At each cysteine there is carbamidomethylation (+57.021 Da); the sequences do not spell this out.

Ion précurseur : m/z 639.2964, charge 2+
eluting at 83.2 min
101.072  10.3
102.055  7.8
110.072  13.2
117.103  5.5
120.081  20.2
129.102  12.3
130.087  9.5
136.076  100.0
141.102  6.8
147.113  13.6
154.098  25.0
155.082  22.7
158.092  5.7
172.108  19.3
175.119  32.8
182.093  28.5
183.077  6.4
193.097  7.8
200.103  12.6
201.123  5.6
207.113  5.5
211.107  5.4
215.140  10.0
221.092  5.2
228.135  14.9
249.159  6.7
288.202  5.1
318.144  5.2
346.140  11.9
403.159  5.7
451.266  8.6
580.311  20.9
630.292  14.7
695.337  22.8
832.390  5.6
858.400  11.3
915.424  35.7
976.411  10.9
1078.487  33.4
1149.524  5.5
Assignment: QAYGYDEYLR
Probability: 0.99
Chemical formula: C58H80N14O19 | Calculated monoisotopic mass: 1276.5724 Da | Precursor mass error: +4.6 ppm | Matched intensity: 67% | Backbone bonds with an ion: 9 of 9 | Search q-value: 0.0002 | Organism: Caenorhabditis elegans | Precursor neutral mass: 1276.578 Da | Order not fixed by the main ion series: none
Identified fragments:
ion	m/z
y1	175.119
y2	288.202
y3	451.266
y4	580.311
y5	695.337
y6	858.400
y7	915.424
y8	1078.487
y9	1149.524
b2	200.103
y1-NH3	158.092
b2-H2O	182.093
b2-NH3	183.077
b3-NH3	346.140
b4-NH3	403.159
a1	101.072
a2	172.108
parent-H2O^2	630.292
YG-CO internal	193.097
YG internal	221.092
immonium E	102.055
immonium Y	136.076

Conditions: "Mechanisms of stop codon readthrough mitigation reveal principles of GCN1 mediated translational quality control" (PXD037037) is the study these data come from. The study covers Caenorhabditis elegans and Homo sapiens. Proteolysis: trypsin. The peptide ions were fragmented by HCD; the mass spectrometer was Q Exactive HF.